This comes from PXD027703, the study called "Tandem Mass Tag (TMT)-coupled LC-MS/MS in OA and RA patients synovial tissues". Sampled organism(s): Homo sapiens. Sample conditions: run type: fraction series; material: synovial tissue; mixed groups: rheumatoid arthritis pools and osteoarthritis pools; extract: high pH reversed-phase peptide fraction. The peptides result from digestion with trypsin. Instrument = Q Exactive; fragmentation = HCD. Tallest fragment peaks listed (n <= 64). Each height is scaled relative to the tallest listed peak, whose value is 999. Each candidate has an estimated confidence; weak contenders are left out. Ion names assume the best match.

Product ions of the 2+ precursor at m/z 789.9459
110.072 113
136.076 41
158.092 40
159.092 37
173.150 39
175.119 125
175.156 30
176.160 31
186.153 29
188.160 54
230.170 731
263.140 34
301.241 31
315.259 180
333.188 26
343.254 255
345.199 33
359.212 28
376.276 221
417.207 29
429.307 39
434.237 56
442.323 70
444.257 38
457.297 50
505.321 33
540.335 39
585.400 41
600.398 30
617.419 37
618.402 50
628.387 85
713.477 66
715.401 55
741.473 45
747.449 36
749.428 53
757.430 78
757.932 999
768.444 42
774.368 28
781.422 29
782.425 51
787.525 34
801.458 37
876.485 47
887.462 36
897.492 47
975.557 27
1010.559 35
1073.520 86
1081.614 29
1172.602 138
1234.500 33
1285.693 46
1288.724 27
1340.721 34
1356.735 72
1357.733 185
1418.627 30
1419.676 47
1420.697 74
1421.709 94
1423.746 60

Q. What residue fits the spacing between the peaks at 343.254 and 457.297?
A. Gap: 114.043 | Match: asparagine (N) | Residue mass: 114.043

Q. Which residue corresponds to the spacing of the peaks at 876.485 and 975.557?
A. Subtraction gives 99.072, which matches the residue mass of valine (V) (99.068).

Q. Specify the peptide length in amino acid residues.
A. 9 residues.

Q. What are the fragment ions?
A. 376.276 y1 +K[TMT6plex], 505.321 y2 +E, 618.402 y3 +L, 747.449 y4 +E, 876.485 y5 +E, 975.557 y6 +V, 343.254 b1 +[TMT6plex]-I, 457.297 b2 +N, 540.335 b3-CH4SO, 768.444 b5-CH4SO, 897.492 b6-CH4SO, 315.259 a1, 429.307 a2, 230.170 whole tag

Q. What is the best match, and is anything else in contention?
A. {"[TMT6plex]-INM[Oxidation]VEELEK[TMT6plex]": 0.99}

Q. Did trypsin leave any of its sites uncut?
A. None present.

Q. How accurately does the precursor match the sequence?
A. Error +2.0 ppm vs. calculated m/z 789.9443.

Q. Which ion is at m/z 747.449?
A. m/z 747.449 = y4; the last 4 residues (ELEK), charge 1+.